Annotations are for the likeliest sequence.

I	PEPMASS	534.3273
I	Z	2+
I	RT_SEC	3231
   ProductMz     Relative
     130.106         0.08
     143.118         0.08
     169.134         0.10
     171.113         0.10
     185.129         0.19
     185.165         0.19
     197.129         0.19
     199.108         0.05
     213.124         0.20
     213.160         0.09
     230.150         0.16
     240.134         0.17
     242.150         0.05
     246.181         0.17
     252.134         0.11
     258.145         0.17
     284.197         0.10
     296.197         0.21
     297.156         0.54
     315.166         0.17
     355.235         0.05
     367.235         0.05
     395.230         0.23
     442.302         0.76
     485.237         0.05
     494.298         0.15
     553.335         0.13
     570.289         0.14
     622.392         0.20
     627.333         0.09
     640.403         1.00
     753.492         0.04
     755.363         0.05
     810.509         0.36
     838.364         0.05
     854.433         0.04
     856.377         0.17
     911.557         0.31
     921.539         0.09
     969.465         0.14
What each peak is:
y2: 246.181
y4: 442.302
y6: 640.403
y7: 753.492
y8: 810.509
y9: 911.557
b2: 258.145
b3: 315.166
b9: 921.539
y6-H2O: 622.392
b2-H2O: 240.134
b3-H2O: 297.156
a2: 230.150
int(GI-CO): 143.118
int(PV-CO): 169.134
int(GI): 171.113
int(PV): 197.129
int(PT): 199.108
int(PVV): 296.197
int(PTPV): 395.230
int(PTPVV): 494.298
Matches:
1. [Carbamidomethyl]-VTGIPTPVVK (prob. 0.85)
Formula: C49H86N12O14 | Share of listed intensity explained: 73% | Protein's organism: Mus musculus

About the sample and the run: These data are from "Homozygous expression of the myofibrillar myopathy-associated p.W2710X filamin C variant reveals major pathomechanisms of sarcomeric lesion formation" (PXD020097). Species: Mus musculus. Sample conditions: material: soleus muscle fiber sarcoplasm, laser-microdissected; extract: tryptic digest. Proteins were subjected to digestion with trypsin. Spectra from Q Exactive.